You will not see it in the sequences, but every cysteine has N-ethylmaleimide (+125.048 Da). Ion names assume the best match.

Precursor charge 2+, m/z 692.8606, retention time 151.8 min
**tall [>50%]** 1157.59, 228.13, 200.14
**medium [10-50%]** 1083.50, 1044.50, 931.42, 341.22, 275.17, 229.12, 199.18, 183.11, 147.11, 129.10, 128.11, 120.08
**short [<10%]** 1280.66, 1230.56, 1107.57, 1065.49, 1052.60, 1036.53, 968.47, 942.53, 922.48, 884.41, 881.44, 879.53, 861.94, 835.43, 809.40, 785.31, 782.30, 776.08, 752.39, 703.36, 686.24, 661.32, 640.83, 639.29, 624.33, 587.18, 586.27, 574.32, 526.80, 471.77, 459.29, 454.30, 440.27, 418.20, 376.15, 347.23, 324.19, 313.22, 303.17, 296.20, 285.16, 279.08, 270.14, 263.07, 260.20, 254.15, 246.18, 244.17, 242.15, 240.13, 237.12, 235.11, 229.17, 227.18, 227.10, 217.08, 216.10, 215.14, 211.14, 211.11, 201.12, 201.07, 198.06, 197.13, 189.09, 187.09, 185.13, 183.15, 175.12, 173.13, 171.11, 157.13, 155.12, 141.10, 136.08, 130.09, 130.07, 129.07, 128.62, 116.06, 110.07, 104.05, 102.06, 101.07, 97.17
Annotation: {"147.11": "y1 +K", "246.18": "y2 +V", "459.29": "y4 +NV", "574.32": "y5 +D", "703.36": "y6 +E", "931.42": "y7 +C", "1044.50": "y8 +L", "1157.59": "y9 +L", "228.13": "b2 +NI", "341.22": "b3 +L", "454.30": "b4 +L", "129.10": "y1-H2O", "130.09": "y1-NH3", "211.11": "b2-NH3", "324.19": "b3-NH3", "200.14": "a2", "313.22": "a3", "199.18": "internal IL-CO", "227.18": "internal IL", "587.18": "internal CEDN", "102.06": "imm. E"}
Leading candidate: NILLCEDNVVK
How sure: 0.99
Molecular formula: C60H101N15O20S; Error: -0.1 ppm; Bonds covered: 8 of 10; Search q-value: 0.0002

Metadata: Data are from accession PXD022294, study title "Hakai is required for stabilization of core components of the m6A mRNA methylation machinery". The analysed material came from Drosophila melanogaster. Recorded for this sample: strain: S2R+; material: cells; genotype: control knockdown (lacZ dsRNA). The proteins had been digested by trypsin. Data were collected with HCD fragmentation on Q Exactive Plus.